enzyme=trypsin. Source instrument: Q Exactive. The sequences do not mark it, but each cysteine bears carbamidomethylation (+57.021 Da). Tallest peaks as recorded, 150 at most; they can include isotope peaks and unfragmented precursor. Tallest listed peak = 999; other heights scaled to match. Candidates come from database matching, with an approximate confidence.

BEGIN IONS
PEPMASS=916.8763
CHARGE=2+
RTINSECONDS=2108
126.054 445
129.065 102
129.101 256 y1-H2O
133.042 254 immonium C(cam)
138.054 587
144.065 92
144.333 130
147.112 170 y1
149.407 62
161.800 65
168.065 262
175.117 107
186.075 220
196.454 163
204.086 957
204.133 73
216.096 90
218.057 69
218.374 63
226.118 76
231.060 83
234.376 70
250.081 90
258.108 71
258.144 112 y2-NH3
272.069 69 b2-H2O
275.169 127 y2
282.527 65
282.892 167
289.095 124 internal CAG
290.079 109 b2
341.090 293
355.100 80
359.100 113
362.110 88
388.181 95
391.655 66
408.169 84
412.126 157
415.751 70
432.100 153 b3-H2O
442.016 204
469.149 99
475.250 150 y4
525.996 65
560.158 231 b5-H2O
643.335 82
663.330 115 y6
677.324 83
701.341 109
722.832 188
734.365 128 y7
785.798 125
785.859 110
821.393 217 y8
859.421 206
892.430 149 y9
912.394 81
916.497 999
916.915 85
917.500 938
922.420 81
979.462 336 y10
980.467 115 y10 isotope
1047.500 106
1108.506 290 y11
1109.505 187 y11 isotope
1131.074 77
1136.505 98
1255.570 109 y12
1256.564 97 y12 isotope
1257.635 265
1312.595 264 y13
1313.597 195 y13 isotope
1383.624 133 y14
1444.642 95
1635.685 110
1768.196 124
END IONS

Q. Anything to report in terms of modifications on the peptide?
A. None.

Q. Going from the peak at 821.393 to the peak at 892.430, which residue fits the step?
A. The spacing of 71.037 matches alanine (A), whose residue mass is 71.037.

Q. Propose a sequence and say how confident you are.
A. ECCAGFESASASTAEQK
Posterior probability: 99%

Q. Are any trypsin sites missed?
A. There are none.